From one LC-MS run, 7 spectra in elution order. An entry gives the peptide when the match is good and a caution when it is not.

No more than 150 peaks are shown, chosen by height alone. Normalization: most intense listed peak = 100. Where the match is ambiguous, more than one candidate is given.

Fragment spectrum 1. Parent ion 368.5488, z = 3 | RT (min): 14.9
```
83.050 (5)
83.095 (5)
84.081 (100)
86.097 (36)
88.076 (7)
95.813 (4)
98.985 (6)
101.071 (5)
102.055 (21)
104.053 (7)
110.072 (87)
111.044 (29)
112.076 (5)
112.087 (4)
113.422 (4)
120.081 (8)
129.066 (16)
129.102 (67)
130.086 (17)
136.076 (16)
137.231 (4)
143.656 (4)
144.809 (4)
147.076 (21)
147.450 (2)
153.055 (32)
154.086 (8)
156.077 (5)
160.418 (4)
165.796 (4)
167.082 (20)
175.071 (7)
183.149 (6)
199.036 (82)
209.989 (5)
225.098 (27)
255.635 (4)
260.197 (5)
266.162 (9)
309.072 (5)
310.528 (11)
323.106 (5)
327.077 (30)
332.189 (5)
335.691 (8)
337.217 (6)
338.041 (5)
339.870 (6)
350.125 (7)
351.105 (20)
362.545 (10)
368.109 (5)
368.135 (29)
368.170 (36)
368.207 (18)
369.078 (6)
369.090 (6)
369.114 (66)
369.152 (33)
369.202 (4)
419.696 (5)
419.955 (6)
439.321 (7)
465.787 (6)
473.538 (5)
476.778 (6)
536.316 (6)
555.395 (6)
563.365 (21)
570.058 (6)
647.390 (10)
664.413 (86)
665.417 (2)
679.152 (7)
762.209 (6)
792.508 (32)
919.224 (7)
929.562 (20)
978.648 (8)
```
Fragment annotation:
mz,ion
260.197,y2
563.365,y4
664.413,y5
792.508,y6
929.562,y7
310.528,y7+++
175.071,b2
129.102,y1-H2O
130.086,y1-NH3
647.390,y5-NH3
147.076,a2
362.545,prec-H2O+++
84.081,imm. K-NH3
86.097,imm. L/I
110.072,imm. H
112.087,imm. R-NH3
120.081,imm. F
665.417,y5 13C
Ranking:
1. SSHKTFRIK - strong

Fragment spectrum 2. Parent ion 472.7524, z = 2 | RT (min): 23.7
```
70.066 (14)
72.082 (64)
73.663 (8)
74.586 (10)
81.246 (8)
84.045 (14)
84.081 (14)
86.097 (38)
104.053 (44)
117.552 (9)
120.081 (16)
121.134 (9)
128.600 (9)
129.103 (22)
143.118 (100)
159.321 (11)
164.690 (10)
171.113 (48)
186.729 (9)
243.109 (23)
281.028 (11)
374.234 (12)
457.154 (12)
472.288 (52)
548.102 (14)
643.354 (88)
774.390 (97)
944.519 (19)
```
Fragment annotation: none
Ranking: unassigned

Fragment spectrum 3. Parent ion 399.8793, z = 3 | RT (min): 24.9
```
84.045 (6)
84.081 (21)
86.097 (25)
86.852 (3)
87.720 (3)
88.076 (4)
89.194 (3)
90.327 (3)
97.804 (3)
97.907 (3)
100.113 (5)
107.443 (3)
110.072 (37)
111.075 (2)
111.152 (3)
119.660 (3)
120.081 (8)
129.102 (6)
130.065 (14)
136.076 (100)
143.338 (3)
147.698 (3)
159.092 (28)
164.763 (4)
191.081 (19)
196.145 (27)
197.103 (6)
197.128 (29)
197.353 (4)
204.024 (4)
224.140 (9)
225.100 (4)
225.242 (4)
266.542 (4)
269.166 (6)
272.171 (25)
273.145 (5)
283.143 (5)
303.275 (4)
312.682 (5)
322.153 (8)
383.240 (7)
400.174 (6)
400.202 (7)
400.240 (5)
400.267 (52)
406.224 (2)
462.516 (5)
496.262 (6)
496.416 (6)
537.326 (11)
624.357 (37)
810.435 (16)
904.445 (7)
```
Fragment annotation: none
Ranking: no reliable match

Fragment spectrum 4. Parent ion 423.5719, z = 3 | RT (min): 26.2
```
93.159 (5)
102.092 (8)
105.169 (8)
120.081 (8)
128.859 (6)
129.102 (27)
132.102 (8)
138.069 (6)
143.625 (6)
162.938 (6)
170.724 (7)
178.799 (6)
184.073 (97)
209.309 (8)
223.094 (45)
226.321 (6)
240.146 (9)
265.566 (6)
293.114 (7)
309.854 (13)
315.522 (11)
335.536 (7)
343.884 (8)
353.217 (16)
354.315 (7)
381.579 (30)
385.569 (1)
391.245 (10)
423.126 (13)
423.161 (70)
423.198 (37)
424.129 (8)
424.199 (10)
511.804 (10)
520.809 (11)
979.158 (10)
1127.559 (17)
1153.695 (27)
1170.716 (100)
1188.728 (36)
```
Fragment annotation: none
Ranking: not identified

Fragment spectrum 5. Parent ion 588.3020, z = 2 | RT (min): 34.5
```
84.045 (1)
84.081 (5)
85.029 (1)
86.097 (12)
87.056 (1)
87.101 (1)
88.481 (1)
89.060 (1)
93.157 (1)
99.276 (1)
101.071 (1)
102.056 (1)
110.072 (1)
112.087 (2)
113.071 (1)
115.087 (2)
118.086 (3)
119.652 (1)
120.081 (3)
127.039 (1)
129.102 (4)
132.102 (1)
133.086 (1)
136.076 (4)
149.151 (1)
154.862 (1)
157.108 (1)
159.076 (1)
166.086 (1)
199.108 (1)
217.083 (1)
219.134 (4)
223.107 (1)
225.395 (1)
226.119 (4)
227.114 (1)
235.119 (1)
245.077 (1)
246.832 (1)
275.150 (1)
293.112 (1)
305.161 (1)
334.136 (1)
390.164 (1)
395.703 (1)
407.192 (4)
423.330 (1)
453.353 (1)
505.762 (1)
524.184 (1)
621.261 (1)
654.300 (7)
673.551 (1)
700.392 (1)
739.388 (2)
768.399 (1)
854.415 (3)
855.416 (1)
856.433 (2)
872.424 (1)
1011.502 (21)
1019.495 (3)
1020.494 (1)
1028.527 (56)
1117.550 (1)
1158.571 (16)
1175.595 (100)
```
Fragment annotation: none
Ranking: no peptide assigned

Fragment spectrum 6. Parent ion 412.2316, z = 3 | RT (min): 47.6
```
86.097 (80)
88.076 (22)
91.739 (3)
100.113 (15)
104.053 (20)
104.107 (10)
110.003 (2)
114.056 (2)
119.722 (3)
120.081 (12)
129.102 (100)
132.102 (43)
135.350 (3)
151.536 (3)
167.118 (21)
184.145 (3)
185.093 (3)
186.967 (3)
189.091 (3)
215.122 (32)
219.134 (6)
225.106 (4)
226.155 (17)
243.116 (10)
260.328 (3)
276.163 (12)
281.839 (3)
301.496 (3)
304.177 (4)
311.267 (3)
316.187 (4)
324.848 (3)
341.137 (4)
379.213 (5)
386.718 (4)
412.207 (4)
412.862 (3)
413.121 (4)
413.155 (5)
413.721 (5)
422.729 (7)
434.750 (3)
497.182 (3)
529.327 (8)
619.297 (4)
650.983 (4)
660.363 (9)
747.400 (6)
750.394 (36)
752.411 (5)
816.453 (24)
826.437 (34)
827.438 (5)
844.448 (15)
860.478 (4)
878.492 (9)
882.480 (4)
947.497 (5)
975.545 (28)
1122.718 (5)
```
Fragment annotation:
mz,ion
132.102,y1
219.134,y2
316.187,y3
750.394,y6
878.492,y7
975.545,y8
860.478,y7-H2O
243.116,b2-NH3
529.327,int. PKFR
660.363,int. PKFRM
86.097,imm. L/I
104.053,imm. M
120.081,imm. F
Ranking:
1. KMPKFRMPSL - very strong

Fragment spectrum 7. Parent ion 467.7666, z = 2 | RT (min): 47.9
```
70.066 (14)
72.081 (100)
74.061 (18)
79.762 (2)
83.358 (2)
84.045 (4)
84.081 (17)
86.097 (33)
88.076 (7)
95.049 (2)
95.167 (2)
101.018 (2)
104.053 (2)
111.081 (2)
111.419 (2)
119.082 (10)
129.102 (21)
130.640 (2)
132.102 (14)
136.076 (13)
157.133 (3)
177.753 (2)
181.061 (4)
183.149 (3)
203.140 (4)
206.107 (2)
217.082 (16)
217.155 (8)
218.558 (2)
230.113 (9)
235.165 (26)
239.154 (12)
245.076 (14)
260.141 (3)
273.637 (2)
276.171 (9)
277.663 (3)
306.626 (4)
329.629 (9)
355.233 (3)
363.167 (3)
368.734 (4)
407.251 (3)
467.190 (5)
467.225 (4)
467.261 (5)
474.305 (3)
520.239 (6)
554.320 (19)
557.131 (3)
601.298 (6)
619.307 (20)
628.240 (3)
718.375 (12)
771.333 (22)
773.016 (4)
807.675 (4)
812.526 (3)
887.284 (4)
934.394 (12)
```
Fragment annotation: none
Ranking: no peptide assigned

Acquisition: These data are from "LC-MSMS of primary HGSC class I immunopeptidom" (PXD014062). Sampled organism(s): Homo sapiens. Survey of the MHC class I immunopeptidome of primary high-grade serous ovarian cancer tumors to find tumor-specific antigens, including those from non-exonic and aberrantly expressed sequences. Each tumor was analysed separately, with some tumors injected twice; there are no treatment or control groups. The sample: material: ovarian tumor tissue; clinical group: high-grade serous ovarian carcinoma; extract: MHC class I immunoprecipitated peptides (W6/32). No digest: the peptides were measured without adding a protease. The measurements were made on Q Exactive HF.